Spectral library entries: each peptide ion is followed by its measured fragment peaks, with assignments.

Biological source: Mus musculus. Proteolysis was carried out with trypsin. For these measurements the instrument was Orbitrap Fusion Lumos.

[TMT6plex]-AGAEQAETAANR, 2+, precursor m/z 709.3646
110.07: 7
112.09: 8 <R-NH3 immonium>
158.09: 9 <y1-NH3>
173.15: 6
175.12: 50 <y1>
178.33: 25
186.15: 6
188.16: 9
230.17: 69 <tag ion>
255.11: 7
272.13: 21 <y2-NH3>
273.21: 24 <a1>
284.12: 8
301.21: 37 <b1>
343.17: 11 <y3-NH3>
343.69: 11
358.23: 18 <b2>
376.27: 9
379.20: 24
401.27: 10 <a3>
429.27: 24 <b3>
443.73: 10
452.72: 7
471.72: 9
485.24: 21
485.29: 9
494.25: 12
520.76: 16
530.31: 10 <a4>
532.28: 40 <y5>
558.31: 34 <b4>
581.60: 7
658.37: 10 <a5>
661.33: 7 <y6>
663.60: 10
665.82: 20
686.37: 48 <b5>
687.35: 23
700.36: 41 <prec-H2O^2+>
700.85: 49 <prec-NH3^2+>
717.63: 6
732.36: 21 <y7>
757.40: 30 <b6>
843.39: 6 <y8-NH3>
858.45: 10 <a7>
860.42: 29 <y8>
886.44: 60 <b7>
969.48: 8 <b8-H2O>
971.45: 7 <y9-H2O>
987.49: 21 <b8>
989.46: 17 <y9>
1040.52: 6 <b9-H2O>
1058.53: 24 <b9>
1060.50: 15 <y10>
1117.52: 68 <y11>
1129.57: 17 <b10>
1188.56: 42
1242.57: 14
1243.60: 22 <b11>
1244.58: 8
1245.58: 15
1259.59: 64
1260.59: 95
1262.61: 100
Probability: 0.99

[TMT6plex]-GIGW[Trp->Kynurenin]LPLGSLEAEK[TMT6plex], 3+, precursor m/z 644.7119
102.05: 7 <E immonium>
115.09: 5
120.08: 17
173.13: 11 <int SL-CO>
174.05: 9
175.12: 13
178.33: 9
183.15: 31 <int LP-CO>
191.08: 5
201.12: 5 <int SL>
211.14: 18 <int LP>
215.14: 6 <int LE-CO>
230.17: 51 <tag ion>
240.13: 9
243.13: 8 <int LE>
248.18: 6
268.17: 18 <int PLG>
287.19: 6 <b1>
324.19: 7
337.19: 20
346.13: 5
350.18: 5
355.20: 11 <int PLGS>
358.23: 5
369.18: 5
372.28: 6 <a2>
376.28: 73 <y1>
400.28: 16 <b2>
417.22: 10
429.26: 9
450.27: 6
457.30: 12 <b3>
474.32: 60
487.31: 12 <y2-H2O>
489.36: 8
500.31: 6
500.81: 8
505.32: 54 <y2>
514.31: 5
514.81: 5
521.76: 6
548.82: 9
566.36: 14
576.36: 95 <y3>
585.43: 6
586.84: 6 <y9^2+>
612.03: 12
612.37: 23
628.43: 13
647.37: 81 <b4>
687.39: 13 <y4-H2O>
705.40: 84 <y4>
732.46: 28 <a5>
760.46: 100 <b5>
788.45: 16
818.48: 22 <y5>
905.51: 15 <y6>
962.53: 37 <y7>
970.59: 9 <b7>
1027.61: 6 <b8>
1075.62: 8 <y8>
1096.63: 9 <b9-H2O>
1114.64: 7 <b9>
1172.67: 9 <y9>
Probability: 0.90

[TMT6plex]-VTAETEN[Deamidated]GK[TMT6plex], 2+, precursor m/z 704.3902
112.09: 3
159.13: 2
173.15: 3
175.12: 2
176.16: 9
188.16: 4
230.17: 85 <tag ion>
247.20: 5
248.18: 3
273.21: 3
301.24: 34 <a1>
329.24: 51 <b1>
330.27: 3
345.20: 2
376.28: 11 <y1>
386.26: 4
386.30: 2
402.29: 3 <a2>
412.28: 2 <b2-H2O>
430.29: 24 <b2>
433.30: 99 <y2>
457.30: 2
473.33: 5 <a3>
501.32: 15 <b3>
541.65: 2
548.32: 21 <y3>
602.37: 6 <a4>
620.29: 2
625.33: 3
630.37: 27 <b4>
659.36: 2 <y4-H2O>
673.37: 2
677.37: 13 <y4>
682.38: 17
687.39: 2
695.38: 38 <prec-H2O^2+>
731.41: 11 <b5>
778.41: 26 <y5>
832.46: 3 <a6>
842.44: 3 <b6-H2O>
860.46: 16 <b6>
889.45: 4 <y6-H2O>
903.50: 2
907.46: 19 <y6>
921.42: 3
931.46: 2
957.47: 2 <b7-H2O>
975.48: 61 <b7>
978.49: 23 <y7>
1032.50: 5 <b8>
1035.52: 3
1049.53: 2
1050.51: 8
1061.53: 4 <y8-H2O>
1079.54: 63 <y8>
1091.52: 2
1160.59: 2
1178.61: 21
1205.62: 3
1231.63: 9
1232.62: 12
1235.64: 6
1249.65: 100
1253.65: 40
Probability: 0.99

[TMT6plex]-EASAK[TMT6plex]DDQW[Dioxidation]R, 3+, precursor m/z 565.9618
110.07: 13
112.09: 12 <R-NH3 immonium>
157.11: 6 <y1-H2O>
158.09: 11 <y1-NH3>
173.15: 6
175.12: 100 <y1>
176.16: 6
214.10: 10
230.17: 55 <tag ion>
247.20: 13
248.18: 10
252.08: 13
274.19: 7
280.22: 8
294.22: 10
359.21: 13 <b1>
376.28: 19
377.25: 21
415.71: 11
444.76: 25
473.29: 10 <b5^2+>
478.00: 10
479.77: 7
487.79: 19
507.82: 9
511.61: 8
511.72: 10
516.83: 26
518.64: 6
521.25: 36 <y3>
521.71: 7
522.29: 6 <b6-NH3^2+>
525.83: 6
527.29: 28
530.81: 35 <b6^2+>
532.96: 7
533.30: 49
536.25: 6
539.32: 9
544.29: 10
544.33: 7 <int AK[TMT6plex]D>
551.30: 8
556.81: 17
559.96: 75 <prec-H2O^3+>
560.28: 6 <prec-NH3^3+>
587.43: 10
588.32: 93 <b4>
636.27: 14 <y4>
652.35: 24 <b8^2+>
664.90: 10
665.40: 11
669.33: 8 <y9^2+>
692.40: 6
752.38: 9 <b9-H2O^2+>
760.87: 12
761.38: 86 <b9^2+>
769.38: 18
769.88: 43
770.88: 45
827.36: 16
956.53: 7
1017.50: 6
1018.50: 7
1364.63: 7
Probability: 0.90